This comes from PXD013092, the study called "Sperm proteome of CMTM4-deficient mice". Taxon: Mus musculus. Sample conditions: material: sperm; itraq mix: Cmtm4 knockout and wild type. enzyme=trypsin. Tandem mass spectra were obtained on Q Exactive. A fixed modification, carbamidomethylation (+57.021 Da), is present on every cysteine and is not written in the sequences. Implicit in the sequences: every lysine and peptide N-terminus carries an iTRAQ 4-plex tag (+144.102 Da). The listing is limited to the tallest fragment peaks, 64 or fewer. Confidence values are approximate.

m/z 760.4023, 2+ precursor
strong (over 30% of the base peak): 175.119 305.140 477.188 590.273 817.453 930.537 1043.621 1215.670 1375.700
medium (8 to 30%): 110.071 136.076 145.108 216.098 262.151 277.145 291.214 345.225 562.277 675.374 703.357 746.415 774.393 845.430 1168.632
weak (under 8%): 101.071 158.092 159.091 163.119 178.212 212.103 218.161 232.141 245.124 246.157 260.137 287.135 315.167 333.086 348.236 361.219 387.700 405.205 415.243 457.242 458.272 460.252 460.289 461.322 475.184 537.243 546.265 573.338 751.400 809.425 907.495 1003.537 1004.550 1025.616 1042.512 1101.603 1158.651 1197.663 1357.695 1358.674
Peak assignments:
mz,ion
175.119,y(1)
262.151,y(2)
361.219,y(3)
460.289,y(4)
675.374,y(6)
746.415,y(7)
817.453,y(8)
930.537,y(9)
1043.621,y(10)
1158.651,y(11)
1215.670,y(12)
305.140,b(1)
477.188,b(3)
590.273,b(4)
703.357,b(5)
774.393,b(6)
845.430,b(7)
158.092,y(1)-NH3
245.124,y(2)-NH3
1025.616,y(10)-H2O
1197.663,y(12)-H2O
1042.512,b(9)-H2O
277.145,a(1)
562.277,a(4)
751.400,precursor-H2O 2+
216.098,SQ internal
287.135,ASQ internal
315.167,SQV internal
101.071,Imm-Q
145.108,intact tag
Peptide candidates:
* CGDLLAASQVVSR [99%]
Elemental formula: C60[13C]3H110N19[15N]O21S | Calculated mass: 1518.7946 Da | Matched intensity: 67% | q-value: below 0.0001 | Protein: Nuclear pore complex protein Nup93 (Nup93, Q8BJ71) | Organism: Mus musculus | Order taken from the database: S8-Q9